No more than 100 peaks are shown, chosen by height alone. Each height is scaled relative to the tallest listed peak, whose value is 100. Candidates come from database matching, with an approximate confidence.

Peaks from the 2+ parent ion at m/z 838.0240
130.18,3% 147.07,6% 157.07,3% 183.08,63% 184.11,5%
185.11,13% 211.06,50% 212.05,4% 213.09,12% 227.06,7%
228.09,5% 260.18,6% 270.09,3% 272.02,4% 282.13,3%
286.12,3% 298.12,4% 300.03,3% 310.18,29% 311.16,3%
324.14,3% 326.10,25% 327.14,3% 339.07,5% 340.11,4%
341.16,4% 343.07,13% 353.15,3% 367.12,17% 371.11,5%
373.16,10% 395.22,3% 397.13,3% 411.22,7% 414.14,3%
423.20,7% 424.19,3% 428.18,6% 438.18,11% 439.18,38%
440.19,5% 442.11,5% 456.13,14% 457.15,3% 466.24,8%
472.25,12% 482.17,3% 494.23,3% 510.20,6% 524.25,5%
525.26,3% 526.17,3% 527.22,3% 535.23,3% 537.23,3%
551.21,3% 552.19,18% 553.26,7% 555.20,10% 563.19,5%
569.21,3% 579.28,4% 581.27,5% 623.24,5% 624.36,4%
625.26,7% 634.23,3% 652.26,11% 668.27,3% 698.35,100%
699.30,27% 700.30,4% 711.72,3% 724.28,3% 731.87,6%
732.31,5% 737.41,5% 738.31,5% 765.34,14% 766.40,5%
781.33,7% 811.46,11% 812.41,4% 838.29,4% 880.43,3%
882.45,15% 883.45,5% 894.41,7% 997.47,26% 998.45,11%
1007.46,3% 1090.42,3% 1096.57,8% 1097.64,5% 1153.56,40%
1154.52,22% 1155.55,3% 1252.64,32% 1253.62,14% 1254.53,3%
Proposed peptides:
- LVPIVGVDAIPEVLIK | almost certain
Cleavages seen: 13 of 15
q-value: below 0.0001
Protein match: D-galactose/methyl-galactoside binding periplasmic protein MglB (Tery_0801, Q117V6)
Residues: 259-274
Organism: Trichodesmium erythraeum
Interpreted peaks: 147.07 is y1, 185.11 is a2, 213.09 is b2, 260.18 is y2, 282.13 is a3, 310.18 is b3, 373.16 is y3, 395.22 is a4, 423.20 is b4, 424.19 is b4 M+1, 472.25 is y4, 494.23 is a5, 551.21 is a6, 579.28 is b6, 698.35 is y6, 699.30 is y6 M+1, 731.87 is y14(2+), 811.46 is y7, 812.41 is y7 M+1, 882.45 is y8, 883.45 is y8 M+1, 997.47 is y9, 998.45 is y9 M+1, 1096.57 is y10, 1097.64 is y10 M+1, 1153.56 is y11, 1154.52 is y11 M+1, 1252.64 is y12, 1253.62 is y12 M+1

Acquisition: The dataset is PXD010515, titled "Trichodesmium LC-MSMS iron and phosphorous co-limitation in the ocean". Species sampled: Trichodesmium erythraeum IMS101. Trichodesmium erythraeum IMS101 was grown under replete, iron-limited, phosphorus-limited and Fe/P co-limited conditions. Cell lines had been selected under 380 or 750 ppm CO2 for about 7 years. The study compares label-free proteomes across nutrient and CO2 treatments with three biological replicates each. Recorded for this sample: strain: IMS101. Peptides were generated by digestion with trypsin. Analysis was carried out on Orbitrap Fusion. Fragment tolerance: 0.5 m/z.